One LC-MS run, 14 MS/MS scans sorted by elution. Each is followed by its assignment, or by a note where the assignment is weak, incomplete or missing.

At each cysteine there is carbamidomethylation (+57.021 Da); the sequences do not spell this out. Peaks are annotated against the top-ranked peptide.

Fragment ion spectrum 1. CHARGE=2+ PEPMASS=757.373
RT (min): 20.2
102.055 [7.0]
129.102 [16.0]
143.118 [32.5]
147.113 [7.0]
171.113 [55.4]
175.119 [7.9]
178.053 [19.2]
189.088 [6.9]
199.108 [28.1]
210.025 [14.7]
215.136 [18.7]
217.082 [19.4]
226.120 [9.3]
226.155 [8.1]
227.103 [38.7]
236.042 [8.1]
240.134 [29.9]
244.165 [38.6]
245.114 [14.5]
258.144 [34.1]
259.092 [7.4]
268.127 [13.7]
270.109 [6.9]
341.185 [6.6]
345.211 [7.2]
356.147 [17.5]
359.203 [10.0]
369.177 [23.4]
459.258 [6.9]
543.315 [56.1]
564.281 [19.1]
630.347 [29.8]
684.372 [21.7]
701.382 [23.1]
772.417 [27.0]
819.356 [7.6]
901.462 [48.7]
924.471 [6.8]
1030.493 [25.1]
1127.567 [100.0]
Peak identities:
mz,ion
102.055,imm. E
129.102,y1-H2O
143.118,a2
147.113,y1
171.113,b2
189.088,int(SE-CO)
199.108,int(PT)
217.082,int(SE)
226.155,y2-H2O
227.103,int(EP)
240.134,b3-H2O
244.165,y2
258.144,b3
259.092,int(EE)
345.211,y3
356.147,int(EPE)
369.177,b4-H2O
543.315,y5
564.281,y11++
630.347,y6
701.382,y7
772.417,y8
901.462,y9
1127.567,y11
Possible identities:
- VASEPEEAASPTTPK (0.99)
Chemical formula: C64H104N16O26
Theoretical neutral mass: 1512.7308 Da
Species: Mus musculus

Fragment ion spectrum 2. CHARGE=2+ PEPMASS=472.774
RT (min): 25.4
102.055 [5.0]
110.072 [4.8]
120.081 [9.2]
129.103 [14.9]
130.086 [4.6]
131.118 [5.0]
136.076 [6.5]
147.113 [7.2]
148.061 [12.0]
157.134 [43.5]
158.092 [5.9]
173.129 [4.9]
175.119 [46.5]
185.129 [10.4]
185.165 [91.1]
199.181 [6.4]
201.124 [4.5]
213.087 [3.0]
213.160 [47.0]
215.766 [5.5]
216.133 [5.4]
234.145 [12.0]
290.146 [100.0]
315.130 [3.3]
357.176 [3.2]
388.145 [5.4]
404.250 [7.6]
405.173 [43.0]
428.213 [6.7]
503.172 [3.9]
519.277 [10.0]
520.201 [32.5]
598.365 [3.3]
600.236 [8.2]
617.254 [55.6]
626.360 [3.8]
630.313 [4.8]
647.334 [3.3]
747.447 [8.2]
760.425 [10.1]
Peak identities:
mz,ion
129.103,y1-H2O
130.086,y1-NH3
147.113,y1
157.134,a2
185.129,b2
216.133,y2-H2O
234.145,y2
404.250,y4
519.277,y5
630.313,y6-NH3
647.334,y6
760.425,y7
Possible identities:
- AILQDAVSK (0.95)
Chemical formula: C41H73N11O14
Theoretical neutral mass: 943.5338 Da
Species: Mus musculus

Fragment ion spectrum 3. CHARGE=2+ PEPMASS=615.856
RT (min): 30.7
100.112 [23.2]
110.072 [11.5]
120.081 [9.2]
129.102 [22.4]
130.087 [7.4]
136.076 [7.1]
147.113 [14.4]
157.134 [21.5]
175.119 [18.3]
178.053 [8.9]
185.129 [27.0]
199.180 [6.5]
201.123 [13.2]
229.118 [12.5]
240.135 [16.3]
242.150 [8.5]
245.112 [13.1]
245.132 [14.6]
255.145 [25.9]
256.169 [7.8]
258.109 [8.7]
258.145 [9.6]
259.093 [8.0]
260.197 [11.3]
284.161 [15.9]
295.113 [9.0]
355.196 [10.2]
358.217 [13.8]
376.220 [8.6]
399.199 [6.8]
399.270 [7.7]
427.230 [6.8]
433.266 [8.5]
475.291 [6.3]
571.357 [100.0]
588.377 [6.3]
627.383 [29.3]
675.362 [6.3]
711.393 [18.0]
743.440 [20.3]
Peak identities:
mz,ion
129.102,y1-H2O
130.087,y1-NH3
147.113,y1
157.134,a2
185.129,b2
256.169,b3
376.220,y4
475.291,y5
588.377,y6
Possible identities:
- IAASTAQLVAASK (0.99)
Chemical formula: C53H95N15O18
Theoretical neutral mass: 1229.6980 Da

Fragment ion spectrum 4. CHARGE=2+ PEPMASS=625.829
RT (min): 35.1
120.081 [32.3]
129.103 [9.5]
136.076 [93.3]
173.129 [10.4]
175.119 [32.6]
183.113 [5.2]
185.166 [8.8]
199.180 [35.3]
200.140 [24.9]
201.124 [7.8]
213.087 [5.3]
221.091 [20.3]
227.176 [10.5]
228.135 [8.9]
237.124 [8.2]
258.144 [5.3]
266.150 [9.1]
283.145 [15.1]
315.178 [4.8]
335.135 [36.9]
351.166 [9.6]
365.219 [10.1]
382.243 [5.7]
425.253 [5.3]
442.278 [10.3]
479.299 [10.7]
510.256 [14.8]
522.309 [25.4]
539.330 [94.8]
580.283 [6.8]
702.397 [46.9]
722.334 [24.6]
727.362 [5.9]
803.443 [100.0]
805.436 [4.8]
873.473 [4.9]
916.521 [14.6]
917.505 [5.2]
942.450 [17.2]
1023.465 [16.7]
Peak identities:
mz,ion
136.076,imm. Y
175.119,y1
200.140,int(NI-CO)
221.091,b2
228.135,int(NI)
266.150,int(PPA)
335.135,b3
365.219,int(PPAV)
425.253,y4-NH3
442.278,y4
522.309,y5-NH3
539.330,y5
702.397,y6
803.443,y7
916.521,y8
Possible identities:
- YGNITYPPAVR (0.99)
Chemical formula: C58H87N15O16
Theoretical neutral mass: 1249.6455 Da
Species: Mus musculus

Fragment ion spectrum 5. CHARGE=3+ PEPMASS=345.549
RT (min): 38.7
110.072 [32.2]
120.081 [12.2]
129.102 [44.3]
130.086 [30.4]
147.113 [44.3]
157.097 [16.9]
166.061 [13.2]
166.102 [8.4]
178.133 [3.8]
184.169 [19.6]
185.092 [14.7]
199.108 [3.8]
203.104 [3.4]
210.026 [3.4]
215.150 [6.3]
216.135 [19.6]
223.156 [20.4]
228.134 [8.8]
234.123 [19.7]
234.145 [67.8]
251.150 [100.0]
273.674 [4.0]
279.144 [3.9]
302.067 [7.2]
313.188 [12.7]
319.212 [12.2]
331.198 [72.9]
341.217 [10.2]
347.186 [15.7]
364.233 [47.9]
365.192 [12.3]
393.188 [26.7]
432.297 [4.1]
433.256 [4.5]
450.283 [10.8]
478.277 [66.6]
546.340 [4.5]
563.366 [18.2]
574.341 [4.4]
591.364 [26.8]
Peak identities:
mz,ion
110.072,imm. H
129.102,y1-H2O
130.086,y1-NH3
147.113,y1
157.097,y3-H2O++
166.102,y3++
185.092,int(PS)
216.135,y2-H2O
223.156,a2
228.134,int(IN)
234.145,y2
251.150,b2
313.188,y3-H2O
331.198,y3
341.217,int(INL)
364.233,b3
365.192,int(HIN)
450.283,a4
478.277,b4
563.366,a5
591.364,b5
Possible identities:
- LHINLIPSK (0.99)
Chemical formula: C48H83N13O12
Theoretical neutral mass: 1033.6284 Da
Species: Mus musculus

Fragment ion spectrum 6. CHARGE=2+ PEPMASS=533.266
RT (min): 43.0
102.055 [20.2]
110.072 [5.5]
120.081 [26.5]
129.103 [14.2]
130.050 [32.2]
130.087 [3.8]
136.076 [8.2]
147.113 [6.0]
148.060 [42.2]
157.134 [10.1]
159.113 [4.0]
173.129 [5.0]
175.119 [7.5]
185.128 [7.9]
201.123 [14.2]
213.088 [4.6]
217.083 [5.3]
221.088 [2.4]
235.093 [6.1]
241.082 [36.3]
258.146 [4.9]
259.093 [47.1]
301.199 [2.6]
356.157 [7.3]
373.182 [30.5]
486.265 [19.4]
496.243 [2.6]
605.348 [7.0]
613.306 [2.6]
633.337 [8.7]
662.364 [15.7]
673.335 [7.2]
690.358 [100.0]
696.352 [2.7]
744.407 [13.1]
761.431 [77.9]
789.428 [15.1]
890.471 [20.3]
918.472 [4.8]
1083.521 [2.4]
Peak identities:
mz,ion
102.055,imm. E
120.081,imm. F
130.050,y1-H2O
148.060,y1
217.083,int(TD)
259.093,y2-H2O
356.157,b3-NH3
373.182,b3
486.265,b4
633.337,b5
662.364,a6
673.335,b6-NH3
690.358,b6
761.431,a7
789.428,b7
890.471,a8
918.472,b8
Possible identities:
- RTDIFGVEE (0.99)
Chemical formula: C46H72N12O17
Theoretical neutral mass: 1064.5138 Da
Species: Mus musculus

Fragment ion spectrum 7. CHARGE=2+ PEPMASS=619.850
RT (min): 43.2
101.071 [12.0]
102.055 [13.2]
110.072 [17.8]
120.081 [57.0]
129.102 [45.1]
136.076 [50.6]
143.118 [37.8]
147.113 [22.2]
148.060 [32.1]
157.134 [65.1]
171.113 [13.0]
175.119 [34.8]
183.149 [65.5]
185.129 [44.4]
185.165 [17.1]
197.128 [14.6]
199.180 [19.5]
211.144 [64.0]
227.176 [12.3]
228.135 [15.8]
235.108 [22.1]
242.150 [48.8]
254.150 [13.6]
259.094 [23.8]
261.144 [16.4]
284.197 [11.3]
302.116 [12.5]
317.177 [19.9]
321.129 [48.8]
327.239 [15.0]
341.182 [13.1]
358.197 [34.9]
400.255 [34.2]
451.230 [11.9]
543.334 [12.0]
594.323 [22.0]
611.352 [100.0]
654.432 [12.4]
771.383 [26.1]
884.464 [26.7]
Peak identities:
mz,ion
129.102,y1-H2O
147.113,y1
157.134,a2
185.129,b2
242.150,b3
254.150,int(GPV)
284.197,int(LGI)
400.255,y4
594.323,y6-NH3
611.352,y6
771.383,y7
884.464,y8
Possible identities:
- ALGILCPNGPVK (0.99)
Chemical formula: C55H95N15O15S
Theoretical neutral mass: 1237.6853 Da

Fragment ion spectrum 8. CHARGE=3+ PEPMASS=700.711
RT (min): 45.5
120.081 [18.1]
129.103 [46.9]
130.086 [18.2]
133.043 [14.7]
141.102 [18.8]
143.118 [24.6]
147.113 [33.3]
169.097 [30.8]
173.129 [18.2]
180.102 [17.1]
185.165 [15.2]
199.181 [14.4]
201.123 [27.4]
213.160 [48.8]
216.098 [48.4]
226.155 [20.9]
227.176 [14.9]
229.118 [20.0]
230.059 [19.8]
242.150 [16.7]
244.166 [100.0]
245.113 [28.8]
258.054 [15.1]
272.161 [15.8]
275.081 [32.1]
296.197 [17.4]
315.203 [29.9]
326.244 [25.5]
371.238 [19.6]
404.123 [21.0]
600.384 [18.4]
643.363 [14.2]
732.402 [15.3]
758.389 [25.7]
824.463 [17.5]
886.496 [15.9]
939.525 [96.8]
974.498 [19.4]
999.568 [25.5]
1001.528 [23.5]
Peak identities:
mz,ion
129.103,a2
130.086,y1-NH3
147.113,y1
226.155,y2-H2O
244.166,y2
272.161,int(GIT)
315.203,y3
886.496,y8
1001.528,y9
Possible identities:
- VGITNVDLSTVDKDQSIAPK (0.90)
Chemical formula: C90H154N24O33
Theoretical neutral mass: 2099.1110 Da
Species: Mus musculus

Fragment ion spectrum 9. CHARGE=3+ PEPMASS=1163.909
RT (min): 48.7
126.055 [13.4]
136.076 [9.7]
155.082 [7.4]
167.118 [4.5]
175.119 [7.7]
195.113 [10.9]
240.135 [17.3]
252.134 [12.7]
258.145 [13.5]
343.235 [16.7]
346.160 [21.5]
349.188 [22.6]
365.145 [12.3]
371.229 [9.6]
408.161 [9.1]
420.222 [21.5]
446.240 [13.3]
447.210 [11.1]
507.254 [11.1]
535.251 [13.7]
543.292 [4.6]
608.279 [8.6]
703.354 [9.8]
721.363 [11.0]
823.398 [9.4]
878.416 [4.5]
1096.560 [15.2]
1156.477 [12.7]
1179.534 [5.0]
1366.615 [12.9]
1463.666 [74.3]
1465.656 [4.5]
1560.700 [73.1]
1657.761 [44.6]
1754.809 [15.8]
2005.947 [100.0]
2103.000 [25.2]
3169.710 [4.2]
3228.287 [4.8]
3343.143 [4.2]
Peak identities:
mz,ion
155.082,int(GP)
167.118,int(PP-CO)
175.119,y1
195.113,int(PP)
240.135,b3-H2O
252.134,int(GPP)
258.145,b3
343.235,a4
349.188,int(GPPP)
371.229,b4
420.222,y4
446.240,int(PPPPG)
535.251,y5
543.292,int(PPPPPG)
1096.560,b13
1156.477,y12
1366.615,y14
1463.666,y15
1560.700,y16
1657.761,y17
1754.809,y18
2005.947,y21
2103.000,y22
Possible identities:
- LSGLPSGPSVGSGPPPPPPGPPPPPISTSSGSDDSASR (0.90)
Chemical formula: C151H237N41O54
Theoretical neutral mass: 3488.7060 Da
Species: Mus musculus

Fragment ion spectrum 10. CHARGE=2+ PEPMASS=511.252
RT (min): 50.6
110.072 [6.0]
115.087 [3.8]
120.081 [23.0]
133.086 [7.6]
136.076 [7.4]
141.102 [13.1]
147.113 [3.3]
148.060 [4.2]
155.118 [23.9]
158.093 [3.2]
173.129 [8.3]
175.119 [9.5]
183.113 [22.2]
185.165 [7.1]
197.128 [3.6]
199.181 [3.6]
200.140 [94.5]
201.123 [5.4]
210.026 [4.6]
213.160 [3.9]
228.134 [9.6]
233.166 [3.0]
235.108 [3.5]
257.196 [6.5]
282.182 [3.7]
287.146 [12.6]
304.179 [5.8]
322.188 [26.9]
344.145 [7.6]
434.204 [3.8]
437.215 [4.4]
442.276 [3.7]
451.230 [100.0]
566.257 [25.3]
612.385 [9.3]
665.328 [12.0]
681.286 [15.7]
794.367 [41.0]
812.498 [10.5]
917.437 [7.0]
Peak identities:
mz,ion
120.081,imm. F
148.060,y1
200.140,a2
228.134,b2
304.179,int(FR)
344.145,int(LDD)
434.204,y3-NH3
451.230,y3
566.257,y4
681.286,y5
794.367,y6
Possible identities:
- NILDDFRE (0.99)
Chemical formula: C44H68N12O16
Theoretical neutral mass: 1020.4876 Da
Species: Mus musculus

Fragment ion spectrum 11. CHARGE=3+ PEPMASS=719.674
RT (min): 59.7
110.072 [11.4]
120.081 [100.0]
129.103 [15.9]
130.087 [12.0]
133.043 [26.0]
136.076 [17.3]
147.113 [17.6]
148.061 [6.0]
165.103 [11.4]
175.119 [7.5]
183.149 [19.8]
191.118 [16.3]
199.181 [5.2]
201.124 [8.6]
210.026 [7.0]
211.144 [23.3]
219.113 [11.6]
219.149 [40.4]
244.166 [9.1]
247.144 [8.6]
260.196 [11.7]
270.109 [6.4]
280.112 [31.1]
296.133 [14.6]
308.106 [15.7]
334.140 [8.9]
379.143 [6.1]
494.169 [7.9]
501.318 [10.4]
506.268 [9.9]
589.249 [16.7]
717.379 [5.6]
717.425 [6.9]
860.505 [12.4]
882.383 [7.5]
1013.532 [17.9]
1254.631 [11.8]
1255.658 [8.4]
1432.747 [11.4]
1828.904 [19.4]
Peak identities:
mz,ion
110.072,imm. H
120.081,imm. F
129.103,y1-H2O
130.087,y1-NH3
133.043,imm. C(cam)
136.076,imm. Y
147.113,y1
219.149,a2
247.144,b2
260.196,y2
334.140,int(FAD)
379.143,int(CFA)
494.169,int(CFAD)
860.505,y8
1254.631,y11
Possible identities:
- VFCFADYPCHTVATDILK (0.80)
- something else (0.20)

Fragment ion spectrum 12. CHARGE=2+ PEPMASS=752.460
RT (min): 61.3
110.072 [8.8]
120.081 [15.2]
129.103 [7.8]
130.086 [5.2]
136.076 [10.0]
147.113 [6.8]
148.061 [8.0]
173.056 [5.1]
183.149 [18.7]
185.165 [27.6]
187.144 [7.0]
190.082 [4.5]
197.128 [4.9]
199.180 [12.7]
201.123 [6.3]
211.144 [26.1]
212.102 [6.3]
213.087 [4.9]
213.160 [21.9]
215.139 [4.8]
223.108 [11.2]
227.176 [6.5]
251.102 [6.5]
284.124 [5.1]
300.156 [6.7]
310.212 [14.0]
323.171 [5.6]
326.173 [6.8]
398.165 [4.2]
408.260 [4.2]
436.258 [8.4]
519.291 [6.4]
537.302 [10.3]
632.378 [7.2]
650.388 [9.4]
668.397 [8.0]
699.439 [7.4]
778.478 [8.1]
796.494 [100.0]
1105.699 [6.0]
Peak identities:
mz,ion
129.103,y1-H2O
130.086,y1-NH3
147.113,y1
183.149,int(PL-CO)
185.165,a2
187.144,int(LT-CO)
197.128,int(VP)
211.144,int(PL)
213.087,int(DP)
213.160,b2
215.139,int(LT)
284.124,int(ADP)
300.156,int(LAD)
310.212,int(PLV)
323.171,int(PPQ)
326.173,int(DPL)
436.258,int(PPQL)
537.302,int(PPQLT)
632.378,int(PLVPPQ)
650.388,int(PPQLTI)
699.439,y6
778.478,y7-H2O
796.494,y7
1105.699,y10
Possible identities:
- VLADPLVPPQLTIK (0.90)
Chemical formula: C71H122N16O19
Theoretical neutral mass: 1502.9072 Da
Species: Mus musculus

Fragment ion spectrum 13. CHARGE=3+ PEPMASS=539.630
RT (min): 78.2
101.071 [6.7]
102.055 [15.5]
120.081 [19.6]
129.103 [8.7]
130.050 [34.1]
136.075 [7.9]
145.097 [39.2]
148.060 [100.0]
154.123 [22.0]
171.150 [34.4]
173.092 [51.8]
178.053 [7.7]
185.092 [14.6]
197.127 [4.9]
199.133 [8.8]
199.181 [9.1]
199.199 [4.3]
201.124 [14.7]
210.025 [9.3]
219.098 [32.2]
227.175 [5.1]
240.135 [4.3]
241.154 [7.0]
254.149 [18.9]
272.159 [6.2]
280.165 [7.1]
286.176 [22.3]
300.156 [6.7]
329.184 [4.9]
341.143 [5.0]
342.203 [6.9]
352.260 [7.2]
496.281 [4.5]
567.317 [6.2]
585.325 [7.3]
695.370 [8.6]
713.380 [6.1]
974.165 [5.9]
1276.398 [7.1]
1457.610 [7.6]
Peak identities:
mz,ion
102.055,imm. E
130.050,y1-H2O
145.097,a2
148.060,y1
173.092,b2
199.181,int(LL-CO)
201.124,int(SL)
219.098,y2
227.175,int(LL)
254.149,int(ASL-H2O)
272.159,int(ASL)
286.176,b3
300.156,int(LDA)
342.203,int(LLD)
496.281,b5-H2O
567.317,b6-H2O
585.325,b6
695.370,b8-H2O
713.380,b8
Possible identities:
- TALLDAAGVASLLTTAE (0.90)
Chemical formula: C70H121N17O26
Theoretical neutral mass: 1615.8669 Da
Species: Mus musculus

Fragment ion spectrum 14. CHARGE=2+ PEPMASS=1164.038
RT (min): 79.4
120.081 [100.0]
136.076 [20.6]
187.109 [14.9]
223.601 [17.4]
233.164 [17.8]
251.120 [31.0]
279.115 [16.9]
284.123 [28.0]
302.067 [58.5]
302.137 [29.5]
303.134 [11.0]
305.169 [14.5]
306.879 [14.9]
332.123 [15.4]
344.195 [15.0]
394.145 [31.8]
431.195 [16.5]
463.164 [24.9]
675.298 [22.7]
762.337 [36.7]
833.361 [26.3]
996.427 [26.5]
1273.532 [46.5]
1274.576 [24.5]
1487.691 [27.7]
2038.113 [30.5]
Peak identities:
mz,ion
120.081,imm. F
136.076,imm. Y
251.120,a2
279.115,b2
394.145,b3
463.164,b4-H2O
675.298,y5
762.337,y6
833.361,y7
996.427,y8
1273.532,y10
1487.691,y12
Possible identities:
- FMDSVIFTLYNYASNQREE (0.90)
Chemical formula: C104H151N25O34S
Theoretical neutral mass: 2326.0576 Da
Species: Mus musculus

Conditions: Sampled organism(s): Mus musculus. Splenic dendritic cells (Flt3-L expanded) lysed; reduced (TCEP), alkylated (iodoacetamide), digested with Lys-C, trypsin and Glu-C; C18 desalted. Easy nLC 1000, 120 min gradient, Q Exactive HF positive DDA top15 HCD; technical duplicates. Cleaved with trypsin. The mass spectrometer was Q Exactive HF.